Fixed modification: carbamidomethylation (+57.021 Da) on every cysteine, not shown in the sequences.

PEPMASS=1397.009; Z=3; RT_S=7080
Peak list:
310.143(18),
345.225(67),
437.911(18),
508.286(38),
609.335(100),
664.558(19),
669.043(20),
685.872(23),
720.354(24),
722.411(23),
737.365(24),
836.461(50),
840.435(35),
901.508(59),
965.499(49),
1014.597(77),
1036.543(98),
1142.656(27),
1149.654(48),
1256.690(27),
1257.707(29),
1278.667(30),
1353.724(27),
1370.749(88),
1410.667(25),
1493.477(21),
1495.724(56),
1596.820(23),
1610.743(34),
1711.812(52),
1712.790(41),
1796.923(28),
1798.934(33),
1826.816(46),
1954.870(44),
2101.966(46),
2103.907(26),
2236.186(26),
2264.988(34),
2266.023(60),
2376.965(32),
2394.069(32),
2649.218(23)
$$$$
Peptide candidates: {"KAPIQTYVLGANNPETVQYFQDTDGCELAENITYLGR": 0.99}
Molecular formula: C184H282N48O62S; Calculated mass: 4188.0110 Da; Bonds covered: 22 of 36; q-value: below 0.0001; Stretches of unproven order: K1-V8, G10-A11, P14-E15, T16-V17, G25-C26, E27-L28, L35-R37
What each peak is:
345.225,y3
508.286,y4
609.335,y5
722.411,y6
836.461,y7
965.499,y8
1036.543,y9
1278.667,y11
1495.724,y13
1610.743,y14
1711.812,y15
1826.816,y16
1954.870,y17
2101.966,y18
2264.988,y19
901.508,b8
1014.597,b9
1142.656,b11
1256.690,b12
1370.749,b13
685.872,b13++
1596.820,b15
1796.923,b17
1353.724,b13-NH3
840.435,b16-H2O++

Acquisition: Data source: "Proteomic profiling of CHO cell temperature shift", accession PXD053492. Sample species: Cricetulus griseus. Proteins were digested with trypsin. Run on Orbitrap Eclipse, fragmented with HCD.